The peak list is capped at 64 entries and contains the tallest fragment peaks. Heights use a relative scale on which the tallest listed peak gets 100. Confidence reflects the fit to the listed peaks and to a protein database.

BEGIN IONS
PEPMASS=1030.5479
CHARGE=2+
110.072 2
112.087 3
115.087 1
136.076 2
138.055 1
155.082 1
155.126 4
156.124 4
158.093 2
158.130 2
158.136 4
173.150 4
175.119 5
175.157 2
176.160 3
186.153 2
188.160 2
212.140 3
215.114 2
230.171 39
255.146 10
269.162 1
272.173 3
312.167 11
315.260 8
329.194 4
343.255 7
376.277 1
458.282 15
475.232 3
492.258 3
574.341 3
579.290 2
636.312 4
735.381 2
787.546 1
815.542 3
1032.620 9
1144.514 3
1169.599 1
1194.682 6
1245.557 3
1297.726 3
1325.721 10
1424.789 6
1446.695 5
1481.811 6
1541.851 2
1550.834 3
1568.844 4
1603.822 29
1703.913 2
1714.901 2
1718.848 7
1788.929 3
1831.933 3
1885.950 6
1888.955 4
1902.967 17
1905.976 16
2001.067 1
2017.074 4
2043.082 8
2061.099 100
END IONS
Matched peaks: 112.087 immonium R-17; 136.076 immonium Y; 158.093 y1-17; 175.119 y1; 230.171 tag ion; 255.146 y2-17; 272.173 y2; 312.167 y3-17; 315.260 a1; 329.194 y3; 343.255 b1; 458.282 b2; 475.232 y4-17; 492.258 y4; 574.341 int. DK[TMT6plex]T; 579.290 y5; 636.312 y6; 735.381 y7; 787.546 a3; 815.542 b3; 1144.514 y10; 1194.682 b6; 1245.557 y11; 1297.726 a7; 1325.721 b7; 1424.789 b8; 1481.811 b9; 1550.834 b10-18; 1568.844 b10; 1788.929 b12
Candidate: [TMT6plex]-IDK[TMT6plex]TDYMVGSYGPR 0.99
PTMs: a TMT 6/10/11-plex tag on the N-terminus and a TMT 6/10/11-plex tag on K3
Calculated monoisotopic mass: 2059.0814 Da
Error: -0.1 ppm
Matched intensity: 41%
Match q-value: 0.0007
From protein: Rho GDP-dissociation inhibitor 1 (ARHGDIA, P52565)
Position in protein: 139-152
Organism: Homo sapiens
Precursor neutral mass: 2059.081 Da
Stretches of unproven order: D5-Y6

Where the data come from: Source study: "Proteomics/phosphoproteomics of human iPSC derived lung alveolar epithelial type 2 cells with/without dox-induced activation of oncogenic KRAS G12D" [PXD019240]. The specimen is from Homo sapiens. Sample details: strain: iPSC line with NKX2-1 GFP and SFTPC tdTomato reporters; material: iPSC-derived alveolar epithelial type 2 cells; genotype: doxycycline-inducible KRAS G12D in AAVS1; extract: whole proteome; tmt mix: doxycycline vs vehicle. Enzyme: trypsin. What were the spectra measured on? Q Exactive HF-X. Multiply charged fragments may be listed at their singly charged m/z, since the data were charge-deconvoluted.